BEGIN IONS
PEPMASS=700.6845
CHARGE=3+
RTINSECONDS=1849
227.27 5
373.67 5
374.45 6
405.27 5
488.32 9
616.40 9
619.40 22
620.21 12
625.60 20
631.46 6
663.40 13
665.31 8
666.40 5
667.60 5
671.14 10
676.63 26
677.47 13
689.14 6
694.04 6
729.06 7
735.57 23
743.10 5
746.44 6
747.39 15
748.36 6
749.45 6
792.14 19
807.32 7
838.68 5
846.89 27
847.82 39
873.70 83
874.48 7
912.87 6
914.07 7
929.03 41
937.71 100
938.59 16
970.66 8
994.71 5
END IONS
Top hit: LLQYIEDHPDFIQPESR
Reliability: 99%
Mods: none
Monoisotopic mass: 2099.0324 Da
Precursor mass error: -0.3 ppm
Share of listed intensity explained: 52%
Cleavages seen: 8 of 16
Taxon: Eubacterium limosum
Precursor neutral mass: 2099.032 Da
Order taken from the database: D7-I12, P14-R17
Explained peaks:
227.27,b(2)
488.32,y(4)
616.40,y(5)
625.60,y(15)+++
631.46,b(5)
663.40,y(16)+++
671.14,y(11)++
735.57,y(12)++
743.10,b(12)++
792.14,y(13)++
846.89,b(14)-H2O++ or b(14)-NH3++
873.70,y(14)++
937.71,y(15)++

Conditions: Derived from Eubacterium limosum. Conditions of this sample: strain: ATCC 8486; genome: CP019962.1; material: cells; treatment: gamma-butyrobetaine as growth substrate; dose: 50 mM; medium: defined anaerobic low salt medium. Protease for the digest: trypsin. Source instrument: Orbitrap Fusion. Fragment masses are of low resolution, good to about 0.5 m/z.